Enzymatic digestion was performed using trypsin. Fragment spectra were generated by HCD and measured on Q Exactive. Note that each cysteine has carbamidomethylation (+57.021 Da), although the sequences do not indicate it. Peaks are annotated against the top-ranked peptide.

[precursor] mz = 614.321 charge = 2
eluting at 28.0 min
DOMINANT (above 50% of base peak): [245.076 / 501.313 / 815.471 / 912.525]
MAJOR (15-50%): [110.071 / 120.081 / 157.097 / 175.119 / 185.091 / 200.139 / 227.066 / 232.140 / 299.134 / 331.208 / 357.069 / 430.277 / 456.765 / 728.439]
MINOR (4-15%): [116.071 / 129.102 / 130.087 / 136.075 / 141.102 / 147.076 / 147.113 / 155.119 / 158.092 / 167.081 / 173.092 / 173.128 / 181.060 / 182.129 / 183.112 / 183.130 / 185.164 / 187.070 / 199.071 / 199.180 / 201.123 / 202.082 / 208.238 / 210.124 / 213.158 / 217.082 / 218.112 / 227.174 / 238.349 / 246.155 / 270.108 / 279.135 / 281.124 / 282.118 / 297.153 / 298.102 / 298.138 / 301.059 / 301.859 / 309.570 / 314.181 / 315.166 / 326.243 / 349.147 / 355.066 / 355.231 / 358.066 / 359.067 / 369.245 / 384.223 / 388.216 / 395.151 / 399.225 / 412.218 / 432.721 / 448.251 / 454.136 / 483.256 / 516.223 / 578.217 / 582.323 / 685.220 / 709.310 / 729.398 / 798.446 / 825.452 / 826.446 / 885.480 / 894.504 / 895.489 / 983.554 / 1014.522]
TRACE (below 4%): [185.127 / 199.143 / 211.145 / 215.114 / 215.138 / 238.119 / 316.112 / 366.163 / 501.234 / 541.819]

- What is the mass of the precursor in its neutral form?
  In daltons, 1226.627, from (m/z − 1.00728) × 2.

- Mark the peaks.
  [(175.12, "y1"), (232.14, "y2"), (331.21, "y3"), (430.28, "y4"), (501.31, "y5"), (728.44, "y7"), (815.47, "y8"), (912.53, "y9"), (456.77, "y9(2+)"), (983.55, "y10"), (245.08, "b2"), (316.11, "b3"), (158.09, "y1-17"), (215.11, "y2-17"), (314.18, "y3-17"), (798.45, "y8-17"), (895.49, "y9-17"), (448.25, "y9-17(2+)"), (227.07, "b2-18"), (298.10, "b3-18"), (395.15, "b4-18"), (709.31, "b7-18"), (217.08, "a2"), (129.10, "int VG-28"), (157.10, "int VG"), (167.08, "int PS-18"), (185.09, "int PS"), (185.13, "int LA"), (187.07, "int DA"), (199.14, "int VV"), (202.08, "int SN"), (281.12, "int PSN-18"), (297.15, "int SNL-18"), (299.13, "int PSN"), (315.17, "int SNL"), (412.22, "int PSNL"), (483.26, "int PSNLA"), (582.32, "int PSNLAV")]

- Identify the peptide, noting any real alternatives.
  EDAPSNLAVVGR [99%]

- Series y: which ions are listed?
  y1, y2, y3, y4, y5, y7, y8, y9 and y10.